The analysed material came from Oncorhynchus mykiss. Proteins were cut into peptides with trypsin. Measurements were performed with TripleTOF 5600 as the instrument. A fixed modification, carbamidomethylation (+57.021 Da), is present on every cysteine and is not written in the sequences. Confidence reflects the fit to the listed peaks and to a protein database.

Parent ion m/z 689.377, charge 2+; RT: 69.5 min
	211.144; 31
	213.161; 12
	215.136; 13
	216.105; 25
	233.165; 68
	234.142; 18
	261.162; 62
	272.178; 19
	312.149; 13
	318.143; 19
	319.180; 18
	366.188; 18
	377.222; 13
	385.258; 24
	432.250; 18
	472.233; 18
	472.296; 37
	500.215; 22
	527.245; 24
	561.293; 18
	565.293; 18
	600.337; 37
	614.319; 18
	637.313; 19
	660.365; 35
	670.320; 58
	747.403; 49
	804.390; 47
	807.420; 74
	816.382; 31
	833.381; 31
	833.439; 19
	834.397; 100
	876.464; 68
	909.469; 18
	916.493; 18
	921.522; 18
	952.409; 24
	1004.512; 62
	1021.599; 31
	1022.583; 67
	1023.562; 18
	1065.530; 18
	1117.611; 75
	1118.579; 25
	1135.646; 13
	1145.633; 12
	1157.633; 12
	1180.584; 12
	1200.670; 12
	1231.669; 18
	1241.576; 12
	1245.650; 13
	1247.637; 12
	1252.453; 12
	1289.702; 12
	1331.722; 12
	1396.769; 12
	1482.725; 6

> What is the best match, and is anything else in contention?
LFLQEFQSIPR
Certainty: 99%

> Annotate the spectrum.
233.17: a2, 261.16: b2, 272.18: y2, 385.26: y3, 472.30: y4, 600.34: y5, 614.32: b5-NH3, 747.40: y6, 876.46: y7, 1004.51: y8, 1117.61: y9, 1247.64: y10-NH3

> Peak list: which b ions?
b2.